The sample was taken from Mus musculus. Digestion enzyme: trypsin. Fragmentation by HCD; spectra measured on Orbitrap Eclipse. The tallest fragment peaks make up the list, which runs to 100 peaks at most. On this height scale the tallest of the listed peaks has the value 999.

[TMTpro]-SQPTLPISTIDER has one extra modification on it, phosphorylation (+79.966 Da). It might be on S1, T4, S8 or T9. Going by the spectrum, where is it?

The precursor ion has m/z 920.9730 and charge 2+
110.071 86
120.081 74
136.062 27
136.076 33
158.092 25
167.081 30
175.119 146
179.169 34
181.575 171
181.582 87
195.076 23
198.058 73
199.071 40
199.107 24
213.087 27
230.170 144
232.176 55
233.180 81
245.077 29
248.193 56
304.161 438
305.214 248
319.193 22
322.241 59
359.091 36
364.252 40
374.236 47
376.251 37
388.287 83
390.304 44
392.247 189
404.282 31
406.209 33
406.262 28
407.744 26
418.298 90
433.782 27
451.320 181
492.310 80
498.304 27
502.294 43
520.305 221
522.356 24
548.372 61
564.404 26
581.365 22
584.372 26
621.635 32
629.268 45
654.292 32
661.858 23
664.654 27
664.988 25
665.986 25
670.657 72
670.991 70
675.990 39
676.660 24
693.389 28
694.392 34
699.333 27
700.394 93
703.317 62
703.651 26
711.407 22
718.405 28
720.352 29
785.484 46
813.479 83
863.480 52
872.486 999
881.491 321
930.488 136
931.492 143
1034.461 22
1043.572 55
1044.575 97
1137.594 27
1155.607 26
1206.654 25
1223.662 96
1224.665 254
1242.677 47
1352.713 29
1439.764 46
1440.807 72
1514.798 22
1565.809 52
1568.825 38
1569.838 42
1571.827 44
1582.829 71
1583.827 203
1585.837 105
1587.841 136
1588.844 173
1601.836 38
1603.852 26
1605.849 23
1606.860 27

b(1) at 392.247 and b(2) at 520.305: consistent with T4, not with S1. The evidence from y(6) at 720.352, y(8) at 930.488 and y(9) at 1043.572 fits T4 and not S8. Fits T4, not T9: y(6) at 720.352, y(8) at 930.488 and y(9) at 1043.572. Assigned site T4: [TMTpro]-SQPT[Phospho]LPISTIDER.

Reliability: secure, 99%
Peak identities: 304.161 y(2), 305.214 whole tag, 520.305 b(2), 392.247 b(1), 175.119 y(1), 931.492 y(8) isotope, 930.488 y(8), 1223.662 y(11)-H3PO4, 700.394 b(4)-H3PO4, 813.479 b(5)-H3PO4, 492.310 a(2), 1043.572 y(9), 502.294 b(2)-H2O, 364.252 a(1), 720.352 y(6), 158.092 y(1)-NH3